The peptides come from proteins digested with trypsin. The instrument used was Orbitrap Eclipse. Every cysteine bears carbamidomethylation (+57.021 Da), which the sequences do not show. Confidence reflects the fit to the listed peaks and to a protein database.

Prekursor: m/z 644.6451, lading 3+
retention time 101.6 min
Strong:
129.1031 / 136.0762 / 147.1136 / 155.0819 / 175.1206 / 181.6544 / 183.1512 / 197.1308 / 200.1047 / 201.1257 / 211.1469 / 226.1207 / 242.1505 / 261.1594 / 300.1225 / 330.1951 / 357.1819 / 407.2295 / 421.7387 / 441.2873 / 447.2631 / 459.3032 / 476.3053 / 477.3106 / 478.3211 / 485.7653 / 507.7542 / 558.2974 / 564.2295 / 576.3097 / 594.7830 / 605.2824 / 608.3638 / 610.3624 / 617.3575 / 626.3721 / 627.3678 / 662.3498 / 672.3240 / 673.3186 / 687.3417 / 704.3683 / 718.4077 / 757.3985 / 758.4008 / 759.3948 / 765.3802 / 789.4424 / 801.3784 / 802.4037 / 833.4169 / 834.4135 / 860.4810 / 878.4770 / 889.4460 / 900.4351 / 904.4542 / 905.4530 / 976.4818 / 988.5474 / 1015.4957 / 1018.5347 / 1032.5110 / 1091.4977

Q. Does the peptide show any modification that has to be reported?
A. No reportable modification.

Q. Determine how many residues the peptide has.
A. 17 amino acid residues.

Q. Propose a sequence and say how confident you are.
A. LQDLSDEVQAEQESVNK
Probability correct: 0.99

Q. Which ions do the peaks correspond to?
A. y1 = 147.1136; y2 = 261.1594; y4 = 447.2631; y5 = 576.3097; y6 = 704.3683; y7 = 833.4169; y8 = 904.4542; y9 = 1032.5110; b2 = 242.1505; b3 = 357.1819; b6 = 672.3240; b7 = 801.3784; b8 = 900.4351; y1-H2O = 129.1031; y5-H2O = 558.2974; y6-NH3 = 687.3417; y9-NH3 = 1015.4957; y9-H2O^2+ = 507.7542

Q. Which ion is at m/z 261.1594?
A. The m/z 261.1594 peak is y2, meaning the last 2 residues (NK), charge 1+.

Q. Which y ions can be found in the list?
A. y1, y2, y4, y5, y6, y7, y8 and y9.

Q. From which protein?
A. Peptidoglycan endopeptidase RipA (ripA, O53168), residues 60 to 76.